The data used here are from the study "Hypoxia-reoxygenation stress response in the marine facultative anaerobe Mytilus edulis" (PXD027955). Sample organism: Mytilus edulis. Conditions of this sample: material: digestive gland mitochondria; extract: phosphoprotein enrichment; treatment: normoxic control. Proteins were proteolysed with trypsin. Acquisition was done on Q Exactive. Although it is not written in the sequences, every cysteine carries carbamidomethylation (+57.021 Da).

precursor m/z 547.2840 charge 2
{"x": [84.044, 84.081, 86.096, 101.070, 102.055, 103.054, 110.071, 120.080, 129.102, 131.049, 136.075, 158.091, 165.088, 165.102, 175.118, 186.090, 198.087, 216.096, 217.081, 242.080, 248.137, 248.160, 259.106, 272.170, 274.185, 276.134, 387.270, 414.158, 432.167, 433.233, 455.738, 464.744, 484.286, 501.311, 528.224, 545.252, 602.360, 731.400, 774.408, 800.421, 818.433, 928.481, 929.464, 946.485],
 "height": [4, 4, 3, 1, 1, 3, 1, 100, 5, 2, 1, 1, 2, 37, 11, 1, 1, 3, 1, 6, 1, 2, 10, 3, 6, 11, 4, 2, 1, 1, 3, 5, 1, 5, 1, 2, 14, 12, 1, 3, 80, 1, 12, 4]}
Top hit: FQSETNIVR
Confidence in the match: high
PTMs: none | Monoisotopic mass: 1092.5564 Da | Error: -2.7 ppm | Matched intensity: 80% | Backbone bonds with an ion: 8 of 8 | Taxon: Mytilus edulis | Order not fixed by the main ion series: none
Assignments: 175.118 [y(1)] | 274.185 [y(2)] | 387.270 [y(3)] | 501.311 [y(4)] | 602.360 [y(5)] | 731.400 [y(6)] | 818.433 [y(7)] | 946.485 [y(8)] | 276.134 [b(2)] | 158.091 [y(1)-NH3] | 484.286 [y(4)-NH3] | 800.421 [y(7)-H2O] | 928.481 [y(8)-H2O] | 929.464 [y(8)-NH3] | 464.744 [y(8)-H2O 2+] | 259.106 [b(2)-NH3] | 248.137 [a(2)] | 198.087 [internal QS-H2O] | 216.096 [internal QS] | 217.081 [internal SE] | 432.167 [internal SETN] | 84.044 [immonium E-H2O] | 86.096 [immonium L/I] | 101.070 [immonium Q] | 102.055 [immonium E] | 120.080 [immonium F]